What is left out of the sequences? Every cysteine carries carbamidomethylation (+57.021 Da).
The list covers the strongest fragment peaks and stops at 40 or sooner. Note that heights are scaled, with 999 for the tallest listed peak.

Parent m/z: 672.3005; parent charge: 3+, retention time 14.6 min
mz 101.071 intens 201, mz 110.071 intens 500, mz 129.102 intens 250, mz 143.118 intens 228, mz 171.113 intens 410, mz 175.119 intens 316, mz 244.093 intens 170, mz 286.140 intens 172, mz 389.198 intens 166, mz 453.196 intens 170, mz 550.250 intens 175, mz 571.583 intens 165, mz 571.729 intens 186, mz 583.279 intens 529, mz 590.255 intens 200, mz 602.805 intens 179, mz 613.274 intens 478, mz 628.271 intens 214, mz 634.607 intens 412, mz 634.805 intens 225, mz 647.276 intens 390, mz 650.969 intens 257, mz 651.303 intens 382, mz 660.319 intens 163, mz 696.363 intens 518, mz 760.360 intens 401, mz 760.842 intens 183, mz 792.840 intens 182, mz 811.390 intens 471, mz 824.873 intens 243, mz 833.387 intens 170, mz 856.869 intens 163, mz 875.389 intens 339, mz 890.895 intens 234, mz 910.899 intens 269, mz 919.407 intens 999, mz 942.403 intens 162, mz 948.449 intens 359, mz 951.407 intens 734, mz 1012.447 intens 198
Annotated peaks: 101.071 (Q immonium); 110.071 (H immonium); 143.118 (a2); 171.113 (b2); 175.119 (y1); 244.093 (internal-DQ); 286.140 (b3); 389.198 (y3-64); 453.196 (y3); 583.279 (y5-64); 590.255 (y4); 602.805 (y10-64^2); 628.271 (b10^2); 634.607 (y15^3); 634.805 (y10^2); 647.276 (y5); 650.969 (precursor-64^3); 651.303 (precursor-64^3 isotope); 696.363 (y6-64); 760.360 (y6); 792.840 (y12-17^2); 811.390 (y7-64); 856.869 (y13-17^2); 875.389 (b7); 919.407 (y15-64^2); 942.403 (y15-18^2); 948.449 (y8-64); 951.407 (y15^2); 1012.447 (y8)
Possible sequences:
1. IGDQW(diox)DKQHDLGHMM(ox)R - 0.50
2. IGDQW(diox)DKQHDLGHM(ox)MR - 0.35
Protein match: Fibronectin (Fn1, P11276) | Taxon: Mus musculus

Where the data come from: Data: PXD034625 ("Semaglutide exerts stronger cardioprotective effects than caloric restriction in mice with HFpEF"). The biological material was derived from Mus musculus. Sample details: material: blood plasma. Digestion was done with trypsin. MS/MS fragmentation: HCD.